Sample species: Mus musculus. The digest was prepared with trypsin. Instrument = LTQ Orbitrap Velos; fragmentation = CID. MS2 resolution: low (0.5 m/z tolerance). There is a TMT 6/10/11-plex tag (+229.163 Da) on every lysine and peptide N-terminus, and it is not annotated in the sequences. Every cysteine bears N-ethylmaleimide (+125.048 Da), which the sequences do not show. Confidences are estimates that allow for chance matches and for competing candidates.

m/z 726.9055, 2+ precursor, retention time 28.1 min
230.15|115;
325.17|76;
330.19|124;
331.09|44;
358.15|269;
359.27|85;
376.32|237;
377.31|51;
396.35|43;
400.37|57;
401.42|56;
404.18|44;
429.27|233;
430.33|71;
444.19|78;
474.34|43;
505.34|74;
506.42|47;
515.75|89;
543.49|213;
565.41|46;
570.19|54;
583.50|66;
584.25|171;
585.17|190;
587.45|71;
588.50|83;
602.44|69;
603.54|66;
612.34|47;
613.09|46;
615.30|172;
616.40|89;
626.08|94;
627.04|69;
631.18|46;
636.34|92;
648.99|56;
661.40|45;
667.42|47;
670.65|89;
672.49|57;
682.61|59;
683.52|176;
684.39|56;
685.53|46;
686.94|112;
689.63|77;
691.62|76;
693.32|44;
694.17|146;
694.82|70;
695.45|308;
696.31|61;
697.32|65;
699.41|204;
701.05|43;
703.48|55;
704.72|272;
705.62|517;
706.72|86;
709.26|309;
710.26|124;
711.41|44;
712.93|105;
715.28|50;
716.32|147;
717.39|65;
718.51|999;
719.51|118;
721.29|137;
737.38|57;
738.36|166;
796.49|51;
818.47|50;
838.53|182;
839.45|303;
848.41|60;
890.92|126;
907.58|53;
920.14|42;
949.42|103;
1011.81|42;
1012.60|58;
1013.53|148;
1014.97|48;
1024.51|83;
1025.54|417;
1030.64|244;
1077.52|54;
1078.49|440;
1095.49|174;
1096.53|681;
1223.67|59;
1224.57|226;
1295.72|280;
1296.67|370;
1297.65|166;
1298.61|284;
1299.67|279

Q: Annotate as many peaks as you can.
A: 376.32 (y1), 505.34 (y2), 636.34 (y3), 737.38 (y4), 838.53 (y5), 1024.51 (y6), 1095.49 (y7), 358.15 (b1), 429.27 (b2), 615.30 (b3), 716.32 (b4), 1078.49 (y7-NH3), 699.41 (b4-NH3), 330.19 (a1), 587.45 (a3), 359.27 (b1 iso1), 377.31 (y1 iso1), 430.33 (b2 iso1), 616.40 (b3 iso1), 717.39 (b4 iso1)

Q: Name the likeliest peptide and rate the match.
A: QAWTTMEK [very high]

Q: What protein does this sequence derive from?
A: A-kinase anchor protein 10, mitochondrial (Akap10, O88845), residues 482 to 489.

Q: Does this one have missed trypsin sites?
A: There are none.

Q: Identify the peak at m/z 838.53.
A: The signal at m/z 838.53 is annotated y5: the last 5 residues (TTMEK), charge 1+.